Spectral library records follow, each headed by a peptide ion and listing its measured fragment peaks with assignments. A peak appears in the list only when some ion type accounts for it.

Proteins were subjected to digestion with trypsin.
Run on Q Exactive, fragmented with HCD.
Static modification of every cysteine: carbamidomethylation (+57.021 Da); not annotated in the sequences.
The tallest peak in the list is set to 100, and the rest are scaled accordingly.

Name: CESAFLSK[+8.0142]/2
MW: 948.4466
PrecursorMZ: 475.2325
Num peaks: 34
102.056 16 imm(E)
120.081 98 imm(F)
131.082 5 int(SA-CO)
133.043 84 a1
137.117 100 y1-H2O
155.127 59 y1
159.077 12 int(SA)
173.129 19 int(LS-CO)
201.124 17 int(LS)
219.114 7 int(AF)
224.149 29 y2-H2O
233.164 5 int(FL-CO)
242.160 98 y2
261.162 6 int(FL)
262.086 91 a2
272.070 5 b2-H2O
288.121 5 int(ESA)
290.080 38 b2
306.145 60 int(SAF)
337.233 6 y3-H2O
355.244 51 y3
359.102 12 b3-H2O
377.112 14 b3
419.231 5 int(SAFL)
430.141 16 b4-H2O
435.186 6 int(ESAF)
466.227 13 p-H2O(2+)
502.312 28 y4
573.350 11 y5
577.205 5 b5-H2O
642.367 5 y6-H2O
660.383 65 y6
771.415 5 y7-H2O
789.419 14 y7
Match confidence: secure